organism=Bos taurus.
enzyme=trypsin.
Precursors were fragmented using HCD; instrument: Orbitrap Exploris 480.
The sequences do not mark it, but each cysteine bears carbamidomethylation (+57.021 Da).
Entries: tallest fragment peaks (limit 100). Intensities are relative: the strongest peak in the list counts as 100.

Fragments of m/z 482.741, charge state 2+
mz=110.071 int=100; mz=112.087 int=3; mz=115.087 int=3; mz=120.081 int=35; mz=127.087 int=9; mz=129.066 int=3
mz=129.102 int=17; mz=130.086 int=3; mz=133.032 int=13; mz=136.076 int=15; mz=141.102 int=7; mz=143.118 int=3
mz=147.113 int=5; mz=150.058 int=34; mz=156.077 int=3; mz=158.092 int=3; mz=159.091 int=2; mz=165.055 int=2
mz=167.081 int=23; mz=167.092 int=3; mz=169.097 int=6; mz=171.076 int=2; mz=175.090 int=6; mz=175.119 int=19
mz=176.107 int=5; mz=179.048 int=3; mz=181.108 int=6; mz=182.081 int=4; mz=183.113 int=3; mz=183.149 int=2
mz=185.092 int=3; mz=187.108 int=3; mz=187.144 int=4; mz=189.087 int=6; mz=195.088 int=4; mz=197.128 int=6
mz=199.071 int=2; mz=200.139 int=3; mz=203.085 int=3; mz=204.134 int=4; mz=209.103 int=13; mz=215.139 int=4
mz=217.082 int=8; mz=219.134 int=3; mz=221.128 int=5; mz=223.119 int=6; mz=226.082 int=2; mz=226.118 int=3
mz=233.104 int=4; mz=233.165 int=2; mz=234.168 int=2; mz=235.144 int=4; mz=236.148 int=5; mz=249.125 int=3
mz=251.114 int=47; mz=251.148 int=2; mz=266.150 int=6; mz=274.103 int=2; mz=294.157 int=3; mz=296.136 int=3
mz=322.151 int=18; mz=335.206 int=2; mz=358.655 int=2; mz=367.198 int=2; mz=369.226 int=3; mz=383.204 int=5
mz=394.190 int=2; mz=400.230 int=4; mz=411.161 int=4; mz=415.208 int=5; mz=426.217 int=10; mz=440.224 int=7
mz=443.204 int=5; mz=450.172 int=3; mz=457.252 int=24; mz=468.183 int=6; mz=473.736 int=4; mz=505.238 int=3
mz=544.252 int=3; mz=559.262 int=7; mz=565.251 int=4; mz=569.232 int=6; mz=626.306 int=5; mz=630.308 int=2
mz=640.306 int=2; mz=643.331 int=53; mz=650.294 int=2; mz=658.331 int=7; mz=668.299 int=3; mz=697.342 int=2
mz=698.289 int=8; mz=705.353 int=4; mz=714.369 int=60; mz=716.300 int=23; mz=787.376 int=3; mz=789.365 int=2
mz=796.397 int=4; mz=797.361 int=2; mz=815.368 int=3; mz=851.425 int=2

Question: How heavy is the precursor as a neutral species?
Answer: That works out to 963.467 Da: (m/z − 1.00728) × 2.

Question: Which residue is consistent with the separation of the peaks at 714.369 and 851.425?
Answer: The spacing of 137.056 matches histidine (H), whose residue mass is 137.059.

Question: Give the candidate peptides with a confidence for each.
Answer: (+42.01)-AHAWGPQR
Confidence: 99%

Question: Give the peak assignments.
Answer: immonium H = 110.071, immonium R-17 = 112.087, y1-17 = 158.092, immonium W = 159.091, y1 = 175.119, internal HA-28 = 181.108, internal HA = 209.103, a2 = 223.119, internal PQ = 226.118, b2-18 = 233.104, b2 = 251.114, a3 = 294.157, b3 = 322.151, y3-17 = 383.204, y3 = 400.230, y7^2 = 426.217, y4-17 = 440.224, y4 = 457.252, p-18^2 = 473.736, b5 = 565.251, y5-17 = 626.306, y5 = 643.331, y6-17 = 697.342, y6 = 714.369, y7 = 851.425

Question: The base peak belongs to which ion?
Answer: That's immonium H at m/z 110.071, in other words the immonium ion of histidine.